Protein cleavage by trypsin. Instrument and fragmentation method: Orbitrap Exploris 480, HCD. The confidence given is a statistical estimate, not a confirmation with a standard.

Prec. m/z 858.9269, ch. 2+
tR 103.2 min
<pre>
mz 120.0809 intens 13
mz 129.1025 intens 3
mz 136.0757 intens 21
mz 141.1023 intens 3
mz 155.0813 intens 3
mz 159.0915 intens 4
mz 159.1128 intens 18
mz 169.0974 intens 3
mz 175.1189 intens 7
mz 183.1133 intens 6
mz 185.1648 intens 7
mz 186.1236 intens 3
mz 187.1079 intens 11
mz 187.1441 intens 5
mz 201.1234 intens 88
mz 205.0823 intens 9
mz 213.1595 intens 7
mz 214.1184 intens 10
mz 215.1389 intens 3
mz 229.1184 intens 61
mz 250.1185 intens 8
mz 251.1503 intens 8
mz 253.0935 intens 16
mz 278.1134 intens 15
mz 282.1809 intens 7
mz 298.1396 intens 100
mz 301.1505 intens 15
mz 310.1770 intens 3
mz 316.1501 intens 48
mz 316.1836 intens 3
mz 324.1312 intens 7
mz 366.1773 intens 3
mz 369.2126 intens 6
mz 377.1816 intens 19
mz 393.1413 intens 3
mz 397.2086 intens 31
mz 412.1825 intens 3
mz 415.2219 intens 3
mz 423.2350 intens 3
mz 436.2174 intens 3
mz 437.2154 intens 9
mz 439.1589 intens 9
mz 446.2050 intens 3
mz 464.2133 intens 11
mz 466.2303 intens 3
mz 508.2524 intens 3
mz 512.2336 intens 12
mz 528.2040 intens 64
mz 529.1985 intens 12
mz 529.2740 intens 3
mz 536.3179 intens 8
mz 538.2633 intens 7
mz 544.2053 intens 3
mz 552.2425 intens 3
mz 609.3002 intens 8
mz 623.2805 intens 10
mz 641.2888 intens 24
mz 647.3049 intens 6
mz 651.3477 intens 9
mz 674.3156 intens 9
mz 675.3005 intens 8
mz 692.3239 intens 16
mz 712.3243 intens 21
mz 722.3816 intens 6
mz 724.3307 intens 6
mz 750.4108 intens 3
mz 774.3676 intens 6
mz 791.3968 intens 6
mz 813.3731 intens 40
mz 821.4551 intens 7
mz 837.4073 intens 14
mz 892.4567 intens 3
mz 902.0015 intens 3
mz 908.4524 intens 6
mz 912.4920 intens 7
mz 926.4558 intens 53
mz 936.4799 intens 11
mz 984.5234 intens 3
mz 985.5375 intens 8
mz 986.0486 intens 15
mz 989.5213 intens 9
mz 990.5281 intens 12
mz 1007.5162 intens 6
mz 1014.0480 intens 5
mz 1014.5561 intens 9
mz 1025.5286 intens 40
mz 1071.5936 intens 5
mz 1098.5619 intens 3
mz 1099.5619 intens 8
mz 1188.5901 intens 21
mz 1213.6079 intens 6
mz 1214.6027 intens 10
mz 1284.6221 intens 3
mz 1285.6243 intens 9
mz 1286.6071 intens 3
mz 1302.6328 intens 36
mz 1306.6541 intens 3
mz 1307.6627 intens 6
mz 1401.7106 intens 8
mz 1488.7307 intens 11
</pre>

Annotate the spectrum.
y2: 205.0823
y5: 528.2040
y6: 641.2888
y7: 712.3243
y8: 813.3731
y9: 926.4558
y10: 1025.5286
y11: 1188.5901
y12: 1302.6328
y13: 1401.7106
y14: 1488.7307
b2: 229.1184
b3: 316.1501
b4: 415.2219
b6: 692.3239
b7: 791.3968
y6-H2O: 623.2805
y9-H2O: 908.4524
y10-H2O: 1007.5162
y12-H2O: 1284.6221
b3-H2O: 298.1396
b4-H2O: 397.2086
b5-NH3: 512.2336
b6-H2O: 674.3156
b6-NH3: 675.3005
b7-NH3: 774.3676
a2: 201.1234
internal-SV-CO: 159.1128
internal-SV-H2O: 169.0974
internal-VL-CO: 185.1648
internal-VN-CO: 186.1236
internal-SV: 187.1079
internal-LT-CO: 187.1441
internal-VL: 213.1595
internal-VN: 214.1184
internal-LT: 215.1389
internal-NY-CO: 250.1185
internal-LH: 251.1503
internal-HD: 253.0935
internal-NY: 278.1134
internal-SVN: 301.1505
internal-HDA: 324.1312
internal-LHD: 366.1773
internal-VNY: 377.1816
internal-TALH: 423.2350
internal-ALHD: 437.2154
internal-HDAD: 439.1589
internal-SVNY: 464.2133
imm. Y: 136.0757

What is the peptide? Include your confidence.
DLSVNYVLTALHDADA
Confidence: 99%
Next best: none